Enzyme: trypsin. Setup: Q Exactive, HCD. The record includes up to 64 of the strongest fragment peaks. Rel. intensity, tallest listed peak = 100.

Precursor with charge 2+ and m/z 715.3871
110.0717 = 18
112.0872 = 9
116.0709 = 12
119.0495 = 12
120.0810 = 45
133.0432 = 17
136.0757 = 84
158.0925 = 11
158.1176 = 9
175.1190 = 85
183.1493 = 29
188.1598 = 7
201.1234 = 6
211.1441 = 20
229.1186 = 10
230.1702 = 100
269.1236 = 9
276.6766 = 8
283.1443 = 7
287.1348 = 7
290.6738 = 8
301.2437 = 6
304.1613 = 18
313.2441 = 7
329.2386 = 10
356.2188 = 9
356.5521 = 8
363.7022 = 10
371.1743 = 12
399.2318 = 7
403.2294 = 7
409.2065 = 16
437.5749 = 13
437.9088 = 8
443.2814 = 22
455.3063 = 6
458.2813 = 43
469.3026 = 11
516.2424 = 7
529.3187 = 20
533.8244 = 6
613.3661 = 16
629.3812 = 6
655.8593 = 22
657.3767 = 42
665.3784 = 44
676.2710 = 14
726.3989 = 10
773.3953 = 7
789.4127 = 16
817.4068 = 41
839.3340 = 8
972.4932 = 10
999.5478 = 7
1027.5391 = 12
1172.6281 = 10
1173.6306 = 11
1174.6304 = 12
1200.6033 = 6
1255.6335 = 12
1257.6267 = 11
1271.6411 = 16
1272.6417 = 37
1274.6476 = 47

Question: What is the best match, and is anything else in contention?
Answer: (tmt)-K(succ)AQC(cam)PIVER (confidence 0.90)

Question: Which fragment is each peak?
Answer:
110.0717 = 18 [n/a]
112.0872 = 9 [imm(R-NH3)]
116.0709 = 12 [n/a]
119.0495 = 12 [n/a]
120.0810 = 45 [n/a]
133.0432 = 17 [imm(C(cam))]
136.0757 = 84 [n/a]
158.0925 = 11 [y(1)-NH3+]
158.1176 = 9 [n/a]
175.1190 = 85 [y(1)+]
183.1493 = 29 [n/a]
188.1598 = 7 [n/a]
201.1234 = 6 [n/a]
211.1441 = 20 [n/a]
229.1186 = 10 [n/a]
230.1702 = 100 [tag ion]
269.1236 = 9 [n/a]
276.6766 = 8 [n/a]
283.1443 = 7 [n/a]
287.1348 = 7 [y(2)-NH3+]
290.6738 = 8 [n/a]
301.2437 = 6 [n/a]
304.1613 = 18 [y(2)+]
313.2441 = 7 [n/a]
329.2386 = 10 [n/a]
356.2188 = 9 [n/a]
356.5521 = 8 [n/a]
363.7022 = 10 [n/a]
371.1743 = 12 [internal-C(cam)PI]
399.2318 = 7 [n/a]
403.2294 = 7 [y(3)+]
409.2065 = 16 [b(4)++]
437.5749 = 13 [n/a]
437.9088 = 8 [n/a]
443.2814 = 22 [n/a]
455.3063 = 6 [n/a]
458.2813 = 43 [b(1)+]
469.3026 = 11 [n/a]
516.2424 = 7 [n/a]
529.3187 = 20 [b(2)+]
533.8244 = 6 [n/a]
613.3661 = 16 [y(5)+]
629.3812 = 6 [a(3)+]
655.8593 = 22 [n/a]
657.3767 = 42 [b(3)+]
665.3784 = 44 [n/a]
676.2710 = 14 [n/a]
726.3989 = 10 [n/a]
773.3953 = 7 [y(6)+]
789.4127 = 16 [a(4)+]
817.4068 = 41 [b(4)+]
839.3340 = 8 [n/a]
972.4932 = 10 [y(8)+]
999.5478 = 7 [a(6)+]
1027.5391 = 12 [b(6)+]
1172.6281 = 10 [n/a]
1173.6306 = 11 [n/a]
1174.6304 = 12 [n/a]
1200.6033 = 6 [n/a]
1255.6335 = 12 [n/a]
1257.6267 = 11 [n/a]
1271.6411 = 16 [n/a]
1272.6417 = 37 [n/a]
1274.6476 = 47 [n/a]

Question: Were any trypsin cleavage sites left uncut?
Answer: Count: 0.

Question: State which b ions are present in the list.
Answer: b1, b2, b3, b4 and b6.

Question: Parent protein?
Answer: Small ribosomal subunit protein uS7 (Rps5, P97461), residues 63 to 71.